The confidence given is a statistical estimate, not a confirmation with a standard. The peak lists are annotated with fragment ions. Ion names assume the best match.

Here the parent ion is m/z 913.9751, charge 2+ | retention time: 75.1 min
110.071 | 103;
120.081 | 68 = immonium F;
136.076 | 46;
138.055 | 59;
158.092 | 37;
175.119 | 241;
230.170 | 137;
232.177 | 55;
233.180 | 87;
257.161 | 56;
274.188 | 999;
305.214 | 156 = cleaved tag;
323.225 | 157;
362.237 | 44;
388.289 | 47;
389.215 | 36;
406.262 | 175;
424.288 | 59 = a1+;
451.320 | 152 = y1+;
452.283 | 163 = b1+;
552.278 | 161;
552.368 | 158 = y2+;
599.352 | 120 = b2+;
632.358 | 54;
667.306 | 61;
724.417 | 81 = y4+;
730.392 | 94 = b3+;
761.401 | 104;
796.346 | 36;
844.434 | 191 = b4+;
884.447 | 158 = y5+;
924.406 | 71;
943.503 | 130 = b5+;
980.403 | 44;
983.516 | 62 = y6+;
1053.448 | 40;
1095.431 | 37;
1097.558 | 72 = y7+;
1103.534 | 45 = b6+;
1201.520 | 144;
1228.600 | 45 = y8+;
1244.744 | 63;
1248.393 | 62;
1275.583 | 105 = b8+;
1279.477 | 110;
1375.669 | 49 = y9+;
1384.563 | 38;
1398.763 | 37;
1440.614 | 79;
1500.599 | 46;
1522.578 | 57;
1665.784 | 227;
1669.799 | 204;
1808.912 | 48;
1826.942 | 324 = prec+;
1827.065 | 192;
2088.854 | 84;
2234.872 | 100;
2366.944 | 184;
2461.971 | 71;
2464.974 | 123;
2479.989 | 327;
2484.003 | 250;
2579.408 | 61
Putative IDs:
- [+304.2071]-FFMNVC[+57.0215]GDTK[+304.2071]	0.99
Formula: C69[13C]14H129N15[15N]4O22S2
Calculated mass: 1825.9352 Da
Mass error: +0.2 ppm
Explained intensity: 29%
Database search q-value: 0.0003
From protein: Cation-independent mannose-6-phosphate receptor (Igf2r, G3V824)
Position in protein: 355-364
Taxon: Rattus norvegicus
Order taken from the database: G7-D8

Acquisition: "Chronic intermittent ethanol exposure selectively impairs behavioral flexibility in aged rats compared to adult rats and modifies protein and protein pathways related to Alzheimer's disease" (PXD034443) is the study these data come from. Taxon: Rattus norvegicus. Proteolysis: trypsin. Instrument = Q Exactive HF.